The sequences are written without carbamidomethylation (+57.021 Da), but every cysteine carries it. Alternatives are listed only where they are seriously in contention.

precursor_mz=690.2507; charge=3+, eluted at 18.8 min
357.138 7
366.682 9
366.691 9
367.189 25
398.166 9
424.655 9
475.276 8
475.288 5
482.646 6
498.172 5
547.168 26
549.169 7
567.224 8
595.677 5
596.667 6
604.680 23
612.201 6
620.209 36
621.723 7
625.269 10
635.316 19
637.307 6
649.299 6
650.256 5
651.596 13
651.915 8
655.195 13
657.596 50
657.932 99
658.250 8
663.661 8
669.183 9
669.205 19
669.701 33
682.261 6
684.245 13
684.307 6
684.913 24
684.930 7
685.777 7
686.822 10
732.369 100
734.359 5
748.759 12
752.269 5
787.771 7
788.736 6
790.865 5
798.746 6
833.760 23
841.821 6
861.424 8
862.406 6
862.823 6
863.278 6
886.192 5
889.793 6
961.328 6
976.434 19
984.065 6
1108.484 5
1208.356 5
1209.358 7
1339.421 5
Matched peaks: 475.288 -> y5 | 635.316 -> y6 | 732.369 -> y7 | 366.691 -> y7(2+) | 861.424 -> y8 | 976.434 -> y9 | 567.224 -> b4 | 682.261 -> b5 | 482.646 -> b7(2+) | 547.168 -> b8(2+) | 1208.356 -> b9 | 604.680 -> b9(2+) | 669.205 -> b10(2+) | 889.793 -> b14(2+) | 498.172 -> b8-H3PO4(2+) | 595.677 -> b9-H2O(2+) | 620.209 -> b10-H3PO4(2+) | 748.759 -> b12-H3PO4(2+) | 788.736 -> b12-H2O(2+) | 657.596 -> prec-H3PO4(3+) | 684.245 -> prec-H2O(3+) | 657.932 -> prec-H3PO4(3+) isotope
Call: KRS(+79.97)DDS(+79.97)DEDEPCAISGK
Confidence: 99%
Molecular formula: C74H123N23O40P2S; Explained intensity: 57%; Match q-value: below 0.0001; Protein's organism: Homo sapiens; Measured neutral mass: 2067.730 Da

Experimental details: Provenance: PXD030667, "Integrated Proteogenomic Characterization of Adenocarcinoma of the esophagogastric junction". Taxon: Homo sapiens. Digestion: trypsin. Measured on autoflex.